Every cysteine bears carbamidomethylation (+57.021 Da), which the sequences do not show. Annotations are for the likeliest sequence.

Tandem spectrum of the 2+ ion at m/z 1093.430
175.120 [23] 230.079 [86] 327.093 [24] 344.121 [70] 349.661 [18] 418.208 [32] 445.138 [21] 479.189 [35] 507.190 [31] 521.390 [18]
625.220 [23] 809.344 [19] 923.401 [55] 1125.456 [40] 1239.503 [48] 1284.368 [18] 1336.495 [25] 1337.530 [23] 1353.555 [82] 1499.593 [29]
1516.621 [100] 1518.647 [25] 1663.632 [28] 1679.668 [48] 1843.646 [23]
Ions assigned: 175.120 is y1+ +R, 418.208 is y3+ +NE, 809.344 is y6+ +NNY, 923.401 is y7+ +N, 1125.456 is y9+ +SD, 1239.503 is y10+ +N, 1353.555 is y11+ +N, 1516.621 is y12+ +Y, 1679.668 is y13+ +Y, 230.079 is b2+ +DN, 344.121 is b3+ +N, 507.190 is b4+ +Y, 1336.495 is y11-NH3+, 1499.593 is y12-NH3+, 327.093 is b3-NH3+, 479.189 is a4+
Candidate: DNNYYYNNSDNNNYNER (prob. 0.99)
Modifications: none | Elemental formula: C90H120N28O37 | Calculated monoisotopic mass: 2184.8369 Da | Bonds covered: 11 of 16 | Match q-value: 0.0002 | Residues the ladder does not order: D1-N2, S9-D10, N12-Y14, N15-E16

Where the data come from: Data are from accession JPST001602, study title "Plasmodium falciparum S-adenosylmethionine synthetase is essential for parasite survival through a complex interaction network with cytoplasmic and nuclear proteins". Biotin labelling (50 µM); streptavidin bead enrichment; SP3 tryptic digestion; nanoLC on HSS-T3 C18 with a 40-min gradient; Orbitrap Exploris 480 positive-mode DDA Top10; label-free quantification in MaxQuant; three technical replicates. Conditions of this sample: organism: Plasmodium falciparum; strain: NF54; extract: streptavidin pull-down of biotinylated proteins; method: nanoLC-MS/MS Orbitrap Exploris 480 DDA positive mode. The peptides come from proteins digested with trypsin. Precursors were fragmented using HCD.